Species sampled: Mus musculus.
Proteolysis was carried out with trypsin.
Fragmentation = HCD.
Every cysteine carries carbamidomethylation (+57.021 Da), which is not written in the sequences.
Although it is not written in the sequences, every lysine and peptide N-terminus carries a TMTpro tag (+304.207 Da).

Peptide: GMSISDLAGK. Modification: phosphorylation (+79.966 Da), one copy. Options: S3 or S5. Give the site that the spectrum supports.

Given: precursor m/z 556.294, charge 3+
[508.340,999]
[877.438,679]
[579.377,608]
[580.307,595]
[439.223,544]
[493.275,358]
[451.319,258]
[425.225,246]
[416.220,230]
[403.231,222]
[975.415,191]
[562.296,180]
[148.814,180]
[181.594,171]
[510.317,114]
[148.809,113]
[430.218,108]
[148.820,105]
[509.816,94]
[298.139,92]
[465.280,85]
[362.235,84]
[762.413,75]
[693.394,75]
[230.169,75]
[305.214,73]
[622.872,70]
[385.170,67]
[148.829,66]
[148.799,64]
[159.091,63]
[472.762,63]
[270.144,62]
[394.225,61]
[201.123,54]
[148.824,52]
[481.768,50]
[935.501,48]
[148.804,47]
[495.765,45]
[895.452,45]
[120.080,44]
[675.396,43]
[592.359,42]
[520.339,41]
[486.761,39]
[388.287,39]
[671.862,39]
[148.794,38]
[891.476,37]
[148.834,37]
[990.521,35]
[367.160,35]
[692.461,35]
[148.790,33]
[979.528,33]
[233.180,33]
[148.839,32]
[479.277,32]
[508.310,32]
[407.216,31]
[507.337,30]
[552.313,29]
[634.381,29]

Evidence: b3 at 580.307 and b4 at 693.394. Fits S5. Does not fit S3. Site: S5. Peptide: GMSIS[Phospho]DLAGK.

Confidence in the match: 0.99
Fragment assignments: 201.123 internal SI; 305.214 whole tag; 362.235 b1; 451.319 y1; 465.280 a2; 493.275 b2; 508.340 y2; 552.313 a3; 562.296 b3-18; 579.377 y3; 580.307 b3; 692.461 y4; 693.394 b4; 762.413 b5-98; 877.438 b6-98; 975.415 b6; 990.521 b7-98